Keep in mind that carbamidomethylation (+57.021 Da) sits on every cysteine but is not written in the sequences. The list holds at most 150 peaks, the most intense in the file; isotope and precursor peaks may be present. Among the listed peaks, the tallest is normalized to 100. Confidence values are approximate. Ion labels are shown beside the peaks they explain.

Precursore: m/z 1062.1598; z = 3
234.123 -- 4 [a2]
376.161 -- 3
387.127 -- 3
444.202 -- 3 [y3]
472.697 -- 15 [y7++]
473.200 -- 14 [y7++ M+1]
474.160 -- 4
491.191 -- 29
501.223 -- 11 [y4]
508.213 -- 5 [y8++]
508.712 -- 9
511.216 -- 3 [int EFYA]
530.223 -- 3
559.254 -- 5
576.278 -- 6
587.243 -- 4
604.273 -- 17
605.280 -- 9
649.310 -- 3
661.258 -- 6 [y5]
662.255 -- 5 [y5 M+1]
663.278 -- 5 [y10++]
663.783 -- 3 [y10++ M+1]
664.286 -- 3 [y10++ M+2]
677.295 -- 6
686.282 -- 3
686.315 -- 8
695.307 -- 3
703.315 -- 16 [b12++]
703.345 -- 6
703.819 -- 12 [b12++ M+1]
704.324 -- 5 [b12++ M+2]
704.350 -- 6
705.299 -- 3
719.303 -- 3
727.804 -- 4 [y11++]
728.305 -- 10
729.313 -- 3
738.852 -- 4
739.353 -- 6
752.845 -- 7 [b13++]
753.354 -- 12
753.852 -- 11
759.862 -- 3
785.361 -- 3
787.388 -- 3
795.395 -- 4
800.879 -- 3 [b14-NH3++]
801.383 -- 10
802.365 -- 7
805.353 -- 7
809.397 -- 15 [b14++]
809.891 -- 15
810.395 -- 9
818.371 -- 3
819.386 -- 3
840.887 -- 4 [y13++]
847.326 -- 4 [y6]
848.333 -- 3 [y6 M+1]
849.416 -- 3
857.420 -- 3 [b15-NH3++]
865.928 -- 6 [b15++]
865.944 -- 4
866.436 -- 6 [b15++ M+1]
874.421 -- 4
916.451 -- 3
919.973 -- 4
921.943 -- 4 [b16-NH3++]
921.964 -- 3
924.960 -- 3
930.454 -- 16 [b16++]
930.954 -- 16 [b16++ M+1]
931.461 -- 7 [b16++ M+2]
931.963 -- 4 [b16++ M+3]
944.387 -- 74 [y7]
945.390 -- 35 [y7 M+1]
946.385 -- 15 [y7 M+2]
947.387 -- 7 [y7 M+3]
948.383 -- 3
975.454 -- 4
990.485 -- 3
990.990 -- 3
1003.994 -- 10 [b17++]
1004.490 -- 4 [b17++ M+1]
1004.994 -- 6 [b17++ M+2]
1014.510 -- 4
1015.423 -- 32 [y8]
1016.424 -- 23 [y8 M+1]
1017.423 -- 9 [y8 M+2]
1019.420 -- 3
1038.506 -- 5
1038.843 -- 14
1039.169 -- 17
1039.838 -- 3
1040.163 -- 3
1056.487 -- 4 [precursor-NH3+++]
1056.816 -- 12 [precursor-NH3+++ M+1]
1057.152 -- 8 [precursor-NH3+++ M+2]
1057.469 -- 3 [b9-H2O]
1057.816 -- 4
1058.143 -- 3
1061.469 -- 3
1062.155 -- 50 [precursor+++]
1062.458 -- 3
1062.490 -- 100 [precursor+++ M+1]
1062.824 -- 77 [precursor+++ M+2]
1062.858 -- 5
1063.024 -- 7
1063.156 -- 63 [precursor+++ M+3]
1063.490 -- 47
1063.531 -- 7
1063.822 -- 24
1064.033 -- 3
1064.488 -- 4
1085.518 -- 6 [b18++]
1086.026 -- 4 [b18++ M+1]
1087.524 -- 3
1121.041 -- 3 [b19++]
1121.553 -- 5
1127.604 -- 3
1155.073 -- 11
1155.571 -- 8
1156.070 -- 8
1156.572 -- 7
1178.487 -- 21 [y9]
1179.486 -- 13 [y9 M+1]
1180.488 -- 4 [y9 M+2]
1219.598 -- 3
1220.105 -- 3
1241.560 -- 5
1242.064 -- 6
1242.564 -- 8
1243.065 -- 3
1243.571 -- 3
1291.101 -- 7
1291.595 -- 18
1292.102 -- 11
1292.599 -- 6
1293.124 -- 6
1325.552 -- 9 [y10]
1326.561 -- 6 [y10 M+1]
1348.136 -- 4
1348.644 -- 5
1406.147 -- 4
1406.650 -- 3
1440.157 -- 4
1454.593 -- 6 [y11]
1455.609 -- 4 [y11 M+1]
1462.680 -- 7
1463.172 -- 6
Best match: NFEEIVNDNSKDVLIEFYAPWCGHCK
Certainty: toss-up
Not ruled out: NFDEIVNDNTKDVLIEFYAPWCGHCK - toss-up
More than one peptide fits the precursor and some of the fragments.

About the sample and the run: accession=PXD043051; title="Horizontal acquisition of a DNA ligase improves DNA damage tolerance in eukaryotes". The sample material stems from Adineta vaga. The sample: material: whole animal soluble protein extract. Enzyme used for proteolysis: trypsin. Acquisition instrument: timsTOF Pro.